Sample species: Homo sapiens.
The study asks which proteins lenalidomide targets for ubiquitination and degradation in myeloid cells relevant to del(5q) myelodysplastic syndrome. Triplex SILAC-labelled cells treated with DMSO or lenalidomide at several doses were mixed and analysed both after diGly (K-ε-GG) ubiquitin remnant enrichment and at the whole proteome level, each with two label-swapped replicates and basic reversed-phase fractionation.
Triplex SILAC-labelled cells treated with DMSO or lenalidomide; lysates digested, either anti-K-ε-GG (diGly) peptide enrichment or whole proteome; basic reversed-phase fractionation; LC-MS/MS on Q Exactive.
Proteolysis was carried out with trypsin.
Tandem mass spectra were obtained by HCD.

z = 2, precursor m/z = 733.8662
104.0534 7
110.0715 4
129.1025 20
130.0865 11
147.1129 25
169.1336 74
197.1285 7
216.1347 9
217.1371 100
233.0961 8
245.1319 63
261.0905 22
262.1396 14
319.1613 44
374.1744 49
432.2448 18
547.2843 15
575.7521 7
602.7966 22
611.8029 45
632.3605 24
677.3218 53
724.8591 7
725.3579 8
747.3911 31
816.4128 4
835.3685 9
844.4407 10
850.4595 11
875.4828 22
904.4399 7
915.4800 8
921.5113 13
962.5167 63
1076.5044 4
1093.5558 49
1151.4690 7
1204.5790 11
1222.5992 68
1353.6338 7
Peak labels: 147.11: y1 +K, 262.14: y2 +D, 319.16: y3 +G, 432.24: y4 +L, 632.36: y6 +SL, 747.39: y7 +D, 875.48: y8 +K, 962.52: y9 +S, 1093.56: y10 +M, 547.28: y10++, 1222.60: y11 +E, 611.80: y11++, 1353.63: y12 +M, 677.32: y12++, 245.13: b2 +LM, 374.17: b3 +E, 835.37: b7, 129.10: y1-H2O, 130.09: y1-NH3, 1204.58: y11-H2O, 602.80: y11-H2O++, 217.14: a2, 724.86: prec-H2O++, 725.36: prec-NH3++, 216.13: int(SK), 233.10: int(ME-CO), 261.09: int(ME), 104.05: imm(M)
Best candidate: LMEMSKDSLLGDK, 99%
Mods: none; Formula: C61H107N15O22S2; Share of listed intensity explained: 84%; Protein: DNA replication licensing factor MCM7 (MCM7, P33993); Residues: 636-648; Residues whose order the peaks leave open: S8-L9